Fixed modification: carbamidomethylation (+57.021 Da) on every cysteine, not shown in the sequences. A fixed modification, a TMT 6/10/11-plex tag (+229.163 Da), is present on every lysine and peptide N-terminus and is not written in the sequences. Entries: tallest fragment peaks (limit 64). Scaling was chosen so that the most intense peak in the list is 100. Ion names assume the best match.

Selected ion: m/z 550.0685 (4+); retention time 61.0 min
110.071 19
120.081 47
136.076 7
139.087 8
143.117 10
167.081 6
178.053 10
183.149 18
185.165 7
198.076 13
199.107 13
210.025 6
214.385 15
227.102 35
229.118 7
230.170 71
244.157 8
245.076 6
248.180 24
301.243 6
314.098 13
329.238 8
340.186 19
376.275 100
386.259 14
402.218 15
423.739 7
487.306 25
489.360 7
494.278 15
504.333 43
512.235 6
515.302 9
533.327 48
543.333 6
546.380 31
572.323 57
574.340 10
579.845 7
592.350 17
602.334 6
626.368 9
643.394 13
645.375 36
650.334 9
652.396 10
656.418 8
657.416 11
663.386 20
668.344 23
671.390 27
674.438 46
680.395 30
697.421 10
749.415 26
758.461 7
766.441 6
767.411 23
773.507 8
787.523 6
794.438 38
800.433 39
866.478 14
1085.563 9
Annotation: intact tag (230.170), y2-17^2 (244.157), int. PEL (340.186), y1 (376.275), b2 (402.218), a3 (487.306), y2 (504.333), b3 (515.302), b4 (572.323), a5 (643.394), y4-17 (657.416), b5 (671.390), y4 (674.438), y5 (773.507), b6 (800.433), b9 (1085.563)
Match: GDLGVEIGDPELVGIQK
Probability correct: 0.99
PTMs: only the fixed ones | Molecular formula: C92[13C]8H167N21[15N]2O31 | Calculated monoisotopic mass: 2196.2407 Da | Precursor neutral mass: 2196.245 Da | Order taken from the database: G1-D2, I7-D9, P10-L12, G14-I15

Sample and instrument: The proteins had been digested by trypsin.